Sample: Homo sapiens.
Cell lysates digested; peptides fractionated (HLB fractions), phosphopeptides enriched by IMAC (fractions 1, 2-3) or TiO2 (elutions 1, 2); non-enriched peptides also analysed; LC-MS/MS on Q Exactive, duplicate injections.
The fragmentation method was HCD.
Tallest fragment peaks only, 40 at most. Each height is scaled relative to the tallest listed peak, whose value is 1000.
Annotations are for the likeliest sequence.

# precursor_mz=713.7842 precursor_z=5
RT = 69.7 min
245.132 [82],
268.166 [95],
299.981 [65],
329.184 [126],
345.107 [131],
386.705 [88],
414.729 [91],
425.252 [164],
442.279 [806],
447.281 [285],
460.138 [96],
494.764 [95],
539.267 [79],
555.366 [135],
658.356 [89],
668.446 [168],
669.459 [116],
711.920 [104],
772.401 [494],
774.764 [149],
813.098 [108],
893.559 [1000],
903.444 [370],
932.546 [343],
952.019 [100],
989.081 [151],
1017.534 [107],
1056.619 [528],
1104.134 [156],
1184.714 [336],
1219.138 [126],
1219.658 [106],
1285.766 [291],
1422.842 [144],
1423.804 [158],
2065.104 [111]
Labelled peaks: y(4) at 442.279 | y(5) at 555.366 | y(6) at 668.446 | y(8) at 893.559 | y(8)²⁺ at 447.281 | y(9) at 1056.619 | y(10) at 1184.714 | y(11) at 1285.766 | y(12) at 1422.842 | y(12)²⁺ at 711.920 | y(16)²⁺ at 932.546 | y(17)²⁺ at 989.081 | b(6) at 658.356 | b(7) at 772.401 | b(7)²⁺ at 386.705 | b(8) at 903.444 | y(4)-NH3 at 425.252 | int. MI at 245.132 | int. GPL at 268.166 | int. LTN at 329.184 | int. DDGG at 345.107
Peptide call: FKDGPLNMILDDGGDLTNLIHTKYPQLLPGIR, fairly confident
Mods: none | Precursor mass error: +1.0 ppm | Share of listed intensity explained: 78% | Backbone bonds with an ion: 13 of 31 | From protein: Adenosylhomocysteinase (AHCY, P23526) | Position in protein: 120-151 | Taxon: Homo sapiens | Observed mass: 3563.885 Da | Residues the ladder does not order: F1-L6, I9-D15, T17-I20, P25-Q26, P29-R32